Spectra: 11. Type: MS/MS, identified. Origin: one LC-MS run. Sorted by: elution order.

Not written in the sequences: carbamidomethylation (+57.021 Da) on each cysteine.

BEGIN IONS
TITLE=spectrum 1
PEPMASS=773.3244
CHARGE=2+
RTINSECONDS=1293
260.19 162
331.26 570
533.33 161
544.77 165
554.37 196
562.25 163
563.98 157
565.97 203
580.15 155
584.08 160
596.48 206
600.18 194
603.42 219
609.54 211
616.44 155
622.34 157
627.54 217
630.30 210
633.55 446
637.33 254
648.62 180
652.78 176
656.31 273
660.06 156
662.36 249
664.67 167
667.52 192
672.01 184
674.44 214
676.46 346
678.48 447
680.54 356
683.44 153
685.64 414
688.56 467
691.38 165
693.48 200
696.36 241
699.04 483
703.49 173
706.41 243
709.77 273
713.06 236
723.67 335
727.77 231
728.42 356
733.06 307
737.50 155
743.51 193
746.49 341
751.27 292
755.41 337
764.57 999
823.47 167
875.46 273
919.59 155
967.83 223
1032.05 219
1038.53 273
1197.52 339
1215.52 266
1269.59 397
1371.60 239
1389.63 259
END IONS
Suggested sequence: VCACYETESDRR
Confidence: 0.99
Calculated monoisotopic mass: 1544.6348 Da
Labelled peaks: [(331.26, "y2+"), (533.33, "y4+"), (662.36, "y5+"), (1215.52, "y9+"), (723.67, "y11++"), (260.19, "b2+"), (1371.60, "b11+"), (875.46, "y7-NH3+"), (1269.59, "y10-NH3+"), (1197.52, "b10-H2O+ or y9-H2O+"), (764.57, "p-H2O++")]

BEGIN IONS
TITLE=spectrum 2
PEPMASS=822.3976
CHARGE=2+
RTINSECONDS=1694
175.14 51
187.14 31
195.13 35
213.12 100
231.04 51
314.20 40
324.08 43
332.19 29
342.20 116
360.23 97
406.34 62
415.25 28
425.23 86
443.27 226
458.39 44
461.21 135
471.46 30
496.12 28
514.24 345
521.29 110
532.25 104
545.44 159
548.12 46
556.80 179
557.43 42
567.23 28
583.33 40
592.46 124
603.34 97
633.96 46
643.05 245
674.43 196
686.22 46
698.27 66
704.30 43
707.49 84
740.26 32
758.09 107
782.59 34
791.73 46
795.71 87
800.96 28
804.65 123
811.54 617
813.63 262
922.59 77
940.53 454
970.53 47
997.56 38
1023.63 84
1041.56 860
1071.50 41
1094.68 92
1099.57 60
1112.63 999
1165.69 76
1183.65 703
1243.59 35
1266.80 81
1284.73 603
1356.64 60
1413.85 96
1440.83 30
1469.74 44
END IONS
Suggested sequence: (+42.01)-STETAATEHESGLLR
Confidence: 0.99
Calculated monoisotopic mass: 1642.7798 Da
Labelled peaks: [(175.14, "y1+"), (458.39, "y4+"), (545.44, "y5+"), (674.43, "y6+"), (811.54, "y7+"), (406.34, "y7++"), (940.53, "y8+"), (1041.56, "y9+"), (521.29, "y9++"), (1112.63, "y10+"), (556.80, "y10++"), (1183.65, "y11+"), (592.46, "y11++"), (1284.73, "y12+"), (643.05, "y12++"), (1413.85, "y13+"), (707.49, "y13++"), (758.09, "y14++"), (231.04, "b2+"), (360.23, "b3+"), (461.21, "b4+"), (532.25, "b5+"), (603.34, "b6+"), (704.30, "b7+"), (970.53, "b9+"), (1099.57, "b10+"), (1243.59, "b12+"), (1356.64, "b13+"), (1469.74, "b14+"), (922.59, "y8-H2O+"), (1023.63, "y9-H2O+"), (1094.68, "y10-H2O+"), (1165.69, "y11-H2O+"), (583.33, "y11-H2O++"), (633.96, "y12-H2O++"), (213.12, "b2-H2O+"), (342.20, "b3-H2O+"), (443.27, "b4-H2O+"), (514.24, "b5-H2O+"), (686.22, "b7-H2O+"), (332.19, "a3+"), (1071.50, "a10+"), (813.63, "p-H2O++")]

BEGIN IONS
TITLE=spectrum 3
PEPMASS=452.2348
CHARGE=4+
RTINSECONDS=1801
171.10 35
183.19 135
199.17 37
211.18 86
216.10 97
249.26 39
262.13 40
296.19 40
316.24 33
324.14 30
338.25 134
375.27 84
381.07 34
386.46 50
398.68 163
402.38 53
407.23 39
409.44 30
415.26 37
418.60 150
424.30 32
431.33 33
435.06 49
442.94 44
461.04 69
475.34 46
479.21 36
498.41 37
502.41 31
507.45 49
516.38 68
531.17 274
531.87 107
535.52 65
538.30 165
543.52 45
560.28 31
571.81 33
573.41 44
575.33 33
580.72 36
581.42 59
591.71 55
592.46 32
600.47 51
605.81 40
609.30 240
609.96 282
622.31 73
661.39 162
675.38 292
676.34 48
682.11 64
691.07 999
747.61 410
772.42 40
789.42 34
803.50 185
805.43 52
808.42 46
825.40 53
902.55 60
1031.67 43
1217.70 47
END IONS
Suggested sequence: TNPLYGEEVKHYLSR
Confidence: 0.99
Calculated monoisotopic mass: 1804.9108 Da
Labelled peaks: [(262.13, "y2+"), (375.27, "y3+"), (538.30, "y4+"), (675.38, "y5+"), (338.25, "y5++"), (803.50, "y6+"), (402.38, "y6++"), (902.55, "y7+"), (1031.67, "y8+"), (516.38, "y8++"), (1217.70, "y10+"), (609.30, "y10++"), (691.07, "y11++"), (747.61, "y12++"), (531.17, "y13+++"), (216.10, "b2+"), (502.41, "b9++"), (199.17, "b2-NH3+"), (296.19, "b3-NH3+"), (676.34, "y5+ iso1")]

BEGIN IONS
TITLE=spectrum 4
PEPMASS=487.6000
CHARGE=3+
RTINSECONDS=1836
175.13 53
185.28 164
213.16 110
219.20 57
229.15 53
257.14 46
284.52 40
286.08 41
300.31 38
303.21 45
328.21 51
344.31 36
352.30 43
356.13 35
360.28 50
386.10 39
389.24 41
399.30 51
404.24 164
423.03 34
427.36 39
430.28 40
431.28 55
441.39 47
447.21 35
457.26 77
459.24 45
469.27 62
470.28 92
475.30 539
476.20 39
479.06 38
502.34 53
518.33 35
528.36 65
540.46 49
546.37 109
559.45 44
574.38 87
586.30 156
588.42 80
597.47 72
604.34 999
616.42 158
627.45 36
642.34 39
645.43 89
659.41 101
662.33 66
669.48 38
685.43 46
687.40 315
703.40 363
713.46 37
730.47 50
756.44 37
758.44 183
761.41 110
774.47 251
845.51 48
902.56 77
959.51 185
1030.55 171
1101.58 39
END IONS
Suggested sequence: IVFAAGGAAVEATQR
Confidence: 0.99
Calculated monoisotopic mass: 1459.7783 Da
Labelled peaks: [(175.13, "y1+"), (303.21, "y2+"), (404.24, "y3+"), (475.30, "y4+"), (604.34, "y5+"), (703.40, "y6+"), (774.47, "y7+"), (845.51, "y8+"), (902.56, "y9+"), (959.51, "y10+"), (1030.55, "y11+"), (1101.58, "y12+"), (213.16, "b2+"), (360.28, "b3+"), (431.28, "b4+"), (502.34, "b5+"), (559.45, "b6+"), (616.42, "b7+"), (687.40, "b8+"), (344.31, "b8++"), (758.44, "b9+"), (457.26, "y4-H2O+"), (586.30, "y5-H2O+"), (685.43, "y6-H2O+"), (756.44, "y7-H2O+"), (185.28, "a2+"), (659.41, "a8+"), (476.20, "y4+ iso1")]

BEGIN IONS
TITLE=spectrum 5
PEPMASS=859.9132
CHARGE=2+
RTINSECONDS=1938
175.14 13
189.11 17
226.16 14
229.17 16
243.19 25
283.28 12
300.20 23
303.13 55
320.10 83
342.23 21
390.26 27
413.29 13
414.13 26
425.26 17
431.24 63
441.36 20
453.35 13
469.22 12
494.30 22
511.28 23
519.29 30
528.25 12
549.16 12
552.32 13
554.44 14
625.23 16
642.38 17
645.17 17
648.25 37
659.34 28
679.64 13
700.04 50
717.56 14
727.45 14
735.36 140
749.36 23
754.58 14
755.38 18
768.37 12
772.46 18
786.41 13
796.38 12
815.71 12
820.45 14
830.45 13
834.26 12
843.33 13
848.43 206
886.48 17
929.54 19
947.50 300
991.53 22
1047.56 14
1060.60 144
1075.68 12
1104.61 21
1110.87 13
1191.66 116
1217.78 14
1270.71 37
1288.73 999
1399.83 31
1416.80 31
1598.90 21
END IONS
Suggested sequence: MGNQPMIVLSEESQR
Confidence: 0.99
Calculated monoisotopic mass: 1717.8127 Da
Labelled peaks: [(175.14, "y1+"), (390.26, "y3+"), (519.29, "y4+"), (648.25, "y5+"), (735.36, "y6+"), (848.43, "y7+"), (947.50, "y8+"), (1060.60, "y9+"), (1191.66, "y10+"), (1288.73, "y11+"), (431.24, "b4+"), (659.34, "b6+"), (1270.71, "y11-H2O+"), (700.04, "y12-H2O++"), (414.13, "b4-NH3+"), (511.28, "b5-NH3+")]

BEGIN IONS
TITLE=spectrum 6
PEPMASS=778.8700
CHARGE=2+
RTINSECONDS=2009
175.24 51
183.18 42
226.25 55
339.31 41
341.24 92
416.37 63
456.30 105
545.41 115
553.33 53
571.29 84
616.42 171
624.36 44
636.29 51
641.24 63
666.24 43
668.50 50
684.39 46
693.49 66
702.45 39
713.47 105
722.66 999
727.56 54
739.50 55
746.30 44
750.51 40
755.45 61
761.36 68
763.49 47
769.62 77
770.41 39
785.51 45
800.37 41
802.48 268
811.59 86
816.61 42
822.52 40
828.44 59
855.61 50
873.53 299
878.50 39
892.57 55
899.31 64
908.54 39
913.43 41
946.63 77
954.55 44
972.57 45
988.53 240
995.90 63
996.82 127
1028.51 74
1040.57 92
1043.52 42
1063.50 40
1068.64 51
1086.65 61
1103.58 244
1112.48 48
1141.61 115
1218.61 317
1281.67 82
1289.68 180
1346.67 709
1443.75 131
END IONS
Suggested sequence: LPGADDDAWAELQR
Confidence: 0.99
Calculated monoisotopic mass: 1555.7267 Da
Labelled peaks: [(175.24, "y1+"), (416.37, "y3+"), (545.41, "y4+"), (616.42, "y5+"), (802.48, "y6+"), (873.53, "y7+"), (988.53, "y8+"), (1103.58, "y9+"), (1218.61, "y10+"), (1289.68, "y11+"), (1346.67, "y12+"), (1443.75, "y13+"), (722.66, "y13++"), (339.31, "b4+"), (684.39, "b7+"), (755.45, "b8+"), (1141.61, "b11+"), (785.51, "y6-NH3+"), (855.61, "y7-H2O+"), (713.47, "y13-H2O++"), (666.24, "b7-H2O+"), (183.18, "a2+"), (913.43, "a9+")]

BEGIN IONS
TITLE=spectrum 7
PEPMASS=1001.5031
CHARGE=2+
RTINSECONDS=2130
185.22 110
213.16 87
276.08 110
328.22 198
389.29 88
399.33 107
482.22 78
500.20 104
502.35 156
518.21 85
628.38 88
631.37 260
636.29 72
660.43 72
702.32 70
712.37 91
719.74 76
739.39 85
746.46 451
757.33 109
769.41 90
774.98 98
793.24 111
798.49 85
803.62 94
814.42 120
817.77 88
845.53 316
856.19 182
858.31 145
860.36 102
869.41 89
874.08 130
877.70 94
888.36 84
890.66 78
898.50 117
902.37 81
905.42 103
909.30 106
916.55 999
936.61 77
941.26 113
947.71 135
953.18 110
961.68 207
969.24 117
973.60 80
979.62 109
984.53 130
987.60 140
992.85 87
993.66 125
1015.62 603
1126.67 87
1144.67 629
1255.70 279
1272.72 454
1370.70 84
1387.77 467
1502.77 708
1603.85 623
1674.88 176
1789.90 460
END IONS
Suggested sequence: IVDATDDQEVAVDELITR
Confidence: 0.99
Calculated monoisotopic mass: 2000.9902 Da
Labelled peaks: [(276.08, "y2+"), (389.29, "y3+"), (502.35, "y4+"), (631.37, "y5+"), (746.46, "y6+"), (845.53, "y7+"), (916.55, "y8+"), (1015.62, "y9+"), (1144.67, "y10+"), (1272.72, "y11+"), (1387.77, "y12+"), (1502.77, "y13+"), (1603.85, "y14+"), (1674.88, "y15+"), (1789.90, "y16+"), (213.16, "b2+"), (328.22, "b3+"), (399.33, "b4+"), (500.20, "b5+"), (858.31, "b8+"), (987.60, "b9+"), (898.50, "y8-H2O+"), (1126.67, "y10-H2O+"), (1255.70, "y11-NH3+"), (1370.70, "y12-NH3+"), (482.22, "b5-H2O+"), (712.37, "b7-H2O+"), (185.22, "a2+"), (702.32, "a7+"), (992.85, "p-H2O++")]

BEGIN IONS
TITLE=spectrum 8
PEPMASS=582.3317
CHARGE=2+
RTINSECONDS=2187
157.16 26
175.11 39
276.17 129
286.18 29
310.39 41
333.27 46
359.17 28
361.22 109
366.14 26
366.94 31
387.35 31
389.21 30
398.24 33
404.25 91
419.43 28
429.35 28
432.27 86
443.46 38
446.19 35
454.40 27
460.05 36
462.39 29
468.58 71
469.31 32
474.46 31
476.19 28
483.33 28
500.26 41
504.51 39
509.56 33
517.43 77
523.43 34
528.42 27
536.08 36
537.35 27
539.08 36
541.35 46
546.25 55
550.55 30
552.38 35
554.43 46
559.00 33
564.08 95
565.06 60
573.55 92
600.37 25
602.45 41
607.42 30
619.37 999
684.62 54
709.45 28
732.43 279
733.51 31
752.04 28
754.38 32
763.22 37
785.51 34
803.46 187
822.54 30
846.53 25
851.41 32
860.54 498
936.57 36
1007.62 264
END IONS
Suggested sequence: GVFGAIPYAIR
Confidence: 0.99
Calculated monoisotopic mass: 1162.6499 Da
Labelled peaks: [(175.11, "y1+"), (359.17, "y3+"), (619.37, "y5+"), (732.43, "y6+"), (803.46, "y7+"), (860.54, "y8+"), (1007.62, "y9+"), (361.22, "b4+"), (432.27, "b5+"), (602.45, "y5-NH3+"), (785.51, "y7-H2O+"), (286.18, "b3-H2O+"), (276.17, "a3+"), (333.27, "a4+"), (404.25, "a5+"), (573.55, "p-H2O++"), (733.51, "y6+ iso1")]

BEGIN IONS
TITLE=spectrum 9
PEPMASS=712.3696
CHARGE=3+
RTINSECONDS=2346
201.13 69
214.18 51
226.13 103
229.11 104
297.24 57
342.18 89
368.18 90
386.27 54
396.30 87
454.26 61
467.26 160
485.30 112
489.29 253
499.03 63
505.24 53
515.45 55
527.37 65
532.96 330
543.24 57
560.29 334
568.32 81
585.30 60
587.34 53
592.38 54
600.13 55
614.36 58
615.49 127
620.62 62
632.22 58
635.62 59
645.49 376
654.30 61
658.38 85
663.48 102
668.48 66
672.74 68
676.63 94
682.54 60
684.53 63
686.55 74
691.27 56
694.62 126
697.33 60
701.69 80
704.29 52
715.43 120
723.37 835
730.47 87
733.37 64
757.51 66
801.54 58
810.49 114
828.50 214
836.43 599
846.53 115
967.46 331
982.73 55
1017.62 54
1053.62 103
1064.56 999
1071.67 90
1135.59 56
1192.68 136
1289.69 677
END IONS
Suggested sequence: AAAATVFTLPGAPMIYAGQER
Confidence: 0.99
Calculated monoisotopic mass: 2134.0881 Da
Labelled peaks: [(489.29, "y4+"), (560.29, "y5+"), (723.37, "y6+"), (836.43, "y7+"), (967.46, "y8+"), (1064.56, "y9+"), (532.96, "y9++"), (1135.59, "y10+"), (568.32, "y10++"), (1192.68, "y11+"), (1289.69, "y12+"), (645.49, "y12++"), (214.18, "b3+"), (386.27, "b5+"), (485.30, "b6+"), (632.22, "b7+"), (733.37, "b8+"), (846.53, "b9+"), (1071.67, "b12+"), (543.24, "y5-NH3+"), (368.18, "b5-H2O+"), (467.26, "b6-H2O+"), (614.36, "b7-H2O+"), (715.43, "b8-H2O+"), (828.50, "b9-H2O+"), (1053.62, "b12-H2O+"), (527.37, "b12-H2O++")]

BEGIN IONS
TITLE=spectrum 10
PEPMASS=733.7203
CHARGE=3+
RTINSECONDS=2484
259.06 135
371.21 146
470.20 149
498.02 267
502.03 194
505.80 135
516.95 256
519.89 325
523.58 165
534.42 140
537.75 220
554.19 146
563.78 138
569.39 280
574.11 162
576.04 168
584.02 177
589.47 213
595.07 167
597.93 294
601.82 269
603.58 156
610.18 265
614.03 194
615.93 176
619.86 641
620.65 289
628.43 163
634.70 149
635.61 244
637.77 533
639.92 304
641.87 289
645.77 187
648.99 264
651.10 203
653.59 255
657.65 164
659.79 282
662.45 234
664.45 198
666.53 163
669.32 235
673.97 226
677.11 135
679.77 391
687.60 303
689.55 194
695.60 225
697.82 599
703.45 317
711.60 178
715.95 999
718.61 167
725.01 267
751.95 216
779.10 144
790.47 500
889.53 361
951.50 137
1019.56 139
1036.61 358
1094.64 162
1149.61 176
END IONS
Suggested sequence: VVADALPDPATLFVSNSMPVR
Confidence: 0.90
Calculated monoisotopic mass: 2198.1405 Da
Labelled peaks: [(371.21, "y3+"), (589.47, "y5+"), (703.45, "y6+"), (790.47, "y7+"), (889.53, "y8+"), (1036.61, "y9+"), (1149.61, "y10+"), (569.39, "b6+"), (666.53, "b7+"), (1019.56, "y9-NH3+"), (516.95, "b11-H2O++")]

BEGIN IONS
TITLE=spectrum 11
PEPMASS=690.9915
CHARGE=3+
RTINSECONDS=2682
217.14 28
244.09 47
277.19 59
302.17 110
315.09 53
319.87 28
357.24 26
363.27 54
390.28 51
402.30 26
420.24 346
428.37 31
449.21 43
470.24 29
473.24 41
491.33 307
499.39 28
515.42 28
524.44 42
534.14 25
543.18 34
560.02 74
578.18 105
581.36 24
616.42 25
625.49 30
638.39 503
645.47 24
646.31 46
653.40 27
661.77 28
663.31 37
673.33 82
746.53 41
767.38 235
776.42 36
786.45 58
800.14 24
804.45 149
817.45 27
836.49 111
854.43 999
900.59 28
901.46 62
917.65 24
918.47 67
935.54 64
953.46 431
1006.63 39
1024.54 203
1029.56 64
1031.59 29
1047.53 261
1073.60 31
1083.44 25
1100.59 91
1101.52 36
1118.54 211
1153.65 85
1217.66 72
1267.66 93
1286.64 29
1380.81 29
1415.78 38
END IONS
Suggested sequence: DGEFELLNEAVSEFAGTSR
Confidence: 0.99
Calculated monoisotopic mass: 2069.9542 Da
Labelled peaks: [(363.27, "y3+"), (420.24, "y4+"), (491.33, "y5+"), (638.39, "y6+"), (319.87, "y6++"), (767.38, "y7+"), (854.43, "y8+"), (953.46, "y9+"), (1024.54, "y10+"), (1153.65, "y11+"), (1267.66, "y12+"), (1380.81, "y13+"), (302.17, "b3+"), (449.21, "b4+"), (578.18, "b5+"), (804.45, "b7+"), (918.47, "b8+"), (1047.53, "b9+"), (524.44, "b9++"), (1118.54, "b10+"), (1217.66, "b11+"), (402.30, "y4-H2O+"), (473.24, "y5-H2O+"), (836.49, "y8-H2O+"), (935.54, "y9-H2O+"), (673.33, "b6-H2O+"), (786.45, "b7-H2O+"), (901.46, "b8-NH3+"), (1029.56, "b9-H2O+"), (515.42, "b9-H2O++"), (1100.59, "b10-H2O+"), (1286.64, "b12-H2O+"), (1415.78, "b13-H2O+"), (817.45, "b15-H2O++"), (663.31, "a6+"), (776.42, "a7+")]

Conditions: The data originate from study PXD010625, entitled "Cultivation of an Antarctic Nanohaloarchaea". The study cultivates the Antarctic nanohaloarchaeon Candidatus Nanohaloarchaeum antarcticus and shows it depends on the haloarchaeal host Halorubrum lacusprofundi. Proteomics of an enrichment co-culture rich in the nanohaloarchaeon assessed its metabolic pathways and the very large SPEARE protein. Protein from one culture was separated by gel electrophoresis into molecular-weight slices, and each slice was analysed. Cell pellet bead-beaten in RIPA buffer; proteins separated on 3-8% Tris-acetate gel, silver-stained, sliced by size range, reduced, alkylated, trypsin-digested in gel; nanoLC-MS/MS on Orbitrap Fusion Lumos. Sample details: run type: fraction series; organism: Candidatus Nanohaloarchaeum antarcticus with Halorubrum lacusprofundi (enrichment co-culture); material: cells (whole cell protein extract); extract: SDS-PAGE gel slice, in-gel trypsin digest; fraction: gel slice 95-175 kDa. Enzyme: trypsin. The measurements were made on Orbitrap Fusion Lumos. Fragments were measured at unit resolution, so match them within 0.5 m/z.